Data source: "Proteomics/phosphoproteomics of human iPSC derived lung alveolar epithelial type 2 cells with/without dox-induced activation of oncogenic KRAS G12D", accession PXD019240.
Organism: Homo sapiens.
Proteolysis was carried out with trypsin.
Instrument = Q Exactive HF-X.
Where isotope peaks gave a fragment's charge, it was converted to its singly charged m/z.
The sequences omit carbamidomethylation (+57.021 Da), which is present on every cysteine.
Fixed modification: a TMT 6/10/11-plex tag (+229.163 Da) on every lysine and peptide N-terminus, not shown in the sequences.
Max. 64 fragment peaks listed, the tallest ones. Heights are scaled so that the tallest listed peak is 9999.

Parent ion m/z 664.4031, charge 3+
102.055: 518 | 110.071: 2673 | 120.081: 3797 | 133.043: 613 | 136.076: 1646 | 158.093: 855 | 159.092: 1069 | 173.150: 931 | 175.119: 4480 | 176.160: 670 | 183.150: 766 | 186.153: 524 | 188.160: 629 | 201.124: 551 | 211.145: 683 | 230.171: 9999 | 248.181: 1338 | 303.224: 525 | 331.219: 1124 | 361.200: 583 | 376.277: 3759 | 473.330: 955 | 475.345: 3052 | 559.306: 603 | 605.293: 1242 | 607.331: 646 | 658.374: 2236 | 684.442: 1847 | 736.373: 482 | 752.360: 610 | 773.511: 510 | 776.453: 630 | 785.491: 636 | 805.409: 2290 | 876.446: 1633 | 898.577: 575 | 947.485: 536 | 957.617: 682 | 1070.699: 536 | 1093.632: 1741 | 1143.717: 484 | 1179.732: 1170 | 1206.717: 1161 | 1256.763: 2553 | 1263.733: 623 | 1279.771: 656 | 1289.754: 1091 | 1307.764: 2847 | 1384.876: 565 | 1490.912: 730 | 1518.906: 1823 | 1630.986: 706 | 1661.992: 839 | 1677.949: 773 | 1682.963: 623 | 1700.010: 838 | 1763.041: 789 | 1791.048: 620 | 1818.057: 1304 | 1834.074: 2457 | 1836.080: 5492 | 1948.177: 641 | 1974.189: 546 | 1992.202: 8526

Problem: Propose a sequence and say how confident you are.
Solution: TFEEKLTPLLSVR
Confidence: confident, 99%

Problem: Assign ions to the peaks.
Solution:
  102.055 imm(E)
  120.081 imm(F)
  158.093 y_1-NH3
  175.119 y_1
  230.171 intact tag
  303.224 a_1
  331.219 b_1
  607.331 b_3
  684.442 y_6
  736.373 b_4
  785.491 y_7
  898.577 y_8
  1093.632 b_5
  1206.717 b_6
  1279.771 a_7
  1289.754 b_7-H2O
  1307.764 b_7
  1384.876 y_10
  1630.986 b_10
  1700.010 b_11-H2O

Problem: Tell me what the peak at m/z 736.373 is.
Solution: Peak m/z 736.373 -> b_4: the first 4 residues (TFEE), charge 1+.

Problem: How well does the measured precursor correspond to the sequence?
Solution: The error is +0.3 ppm relative to the theoretical m/z of 664.4029.

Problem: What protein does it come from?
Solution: Serrate RNA effector molecule homolog (SRRT, Q9BXP5), residues 665 to 677.